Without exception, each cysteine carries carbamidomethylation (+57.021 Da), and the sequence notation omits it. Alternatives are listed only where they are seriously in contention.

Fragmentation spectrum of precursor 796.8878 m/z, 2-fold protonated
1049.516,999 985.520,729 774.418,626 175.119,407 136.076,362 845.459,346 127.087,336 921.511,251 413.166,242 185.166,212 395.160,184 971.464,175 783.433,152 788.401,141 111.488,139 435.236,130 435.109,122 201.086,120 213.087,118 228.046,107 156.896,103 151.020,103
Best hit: EAETLGM[+15.9949]APELM[+15.9949]LR [90%]
Mods: oxidation on M7 and oxidation on M12 | Formula: C66H113N17O24S2 | Theoretical neutral mass: 1591.7586 Da | Precursor error: +1.5 ppm | Bond coverage: 6 of 13 | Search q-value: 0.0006 | Precursor neutral mass: 1591.761 Da | Residues whose order the peaks leave open: E1-A2, E3-L5, G6-M7, P9-L11, M12-L13
Ion assignments: {"y1": 175.119, "y3": 435.236, "y6": 774.418, "y7": 845.459, "y9": 1049.516, "b2": 201.086, "b4-H2O": 413.166}

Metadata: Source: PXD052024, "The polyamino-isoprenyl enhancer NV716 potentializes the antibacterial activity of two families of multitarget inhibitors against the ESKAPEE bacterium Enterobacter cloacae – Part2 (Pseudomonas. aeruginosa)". The sample derives from Pseudomonas aeruginosa BWHPSA046. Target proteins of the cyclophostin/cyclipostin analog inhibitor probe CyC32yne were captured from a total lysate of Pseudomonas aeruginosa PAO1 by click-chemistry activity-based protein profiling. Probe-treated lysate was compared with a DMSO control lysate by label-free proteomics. The sample: strain: PAO1; material: total cell lysate; extract: streptavidin enrichment of desthiobiotin-clicked proteins. Proteins were cut into peptides with trypsin. Mass spectrometer: Q Exactive Plus. The peak lists were processed by MaxQuant, which moves fragments of known charge to their 1+ m/z.